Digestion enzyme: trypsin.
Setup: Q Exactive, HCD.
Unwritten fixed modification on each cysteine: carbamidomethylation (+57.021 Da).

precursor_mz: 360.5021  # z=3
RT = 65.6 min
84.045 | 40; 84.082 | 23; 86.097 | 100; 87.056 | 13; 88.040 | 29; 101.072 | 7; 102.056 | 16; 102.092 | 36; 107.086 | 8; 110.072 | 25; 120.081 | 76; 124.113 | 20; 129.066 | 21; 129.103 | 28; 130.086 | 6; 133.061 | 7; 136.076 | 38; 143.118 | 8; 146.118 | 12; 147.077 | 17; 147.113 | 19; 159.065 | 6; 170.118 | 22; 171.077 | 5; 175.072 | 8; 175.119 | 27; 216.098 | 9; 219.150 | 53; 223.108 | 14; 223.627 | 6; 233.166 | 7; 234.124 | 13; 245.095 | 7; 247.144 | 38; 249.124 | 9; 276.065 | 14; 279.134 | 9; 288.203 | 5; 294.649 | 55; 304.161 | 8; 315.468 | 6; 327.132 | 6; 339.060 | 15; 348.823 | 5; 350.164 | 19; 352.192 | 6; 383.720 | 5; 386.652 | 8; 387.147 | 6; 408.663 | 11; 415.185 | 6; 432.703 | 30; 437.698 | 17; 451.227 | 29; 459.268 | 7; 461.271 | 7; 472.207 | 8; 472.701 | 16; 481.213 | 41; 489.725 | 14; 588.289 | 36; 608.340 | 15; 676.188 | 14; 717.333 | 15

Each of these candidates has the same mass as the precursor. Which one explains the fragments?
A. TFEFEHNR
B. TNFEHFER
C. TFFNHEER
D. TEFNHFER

TNFEHFER, labeled B. The b and y ion matches total 3 for A, 9 for B, 4 for C and 6 for D.

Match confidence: confident
Peak annotations: 84.045 is E-H2O immonium, 87.056 is N immonium, 102.056 is E immonium, 110.072 is H immonium, 120.081 is F immonium, 175.119 is y1, 216.098 is b2, 294.649 is y4 2+, 304.161 is y2, 350.164 is y5-H2O 2+, 432.703 is y6 2+, 451.227 is y3, 481.213 is y7-NH3 2+, 489.725 is y7 2+, 588.289 is y4, 717.333 is y5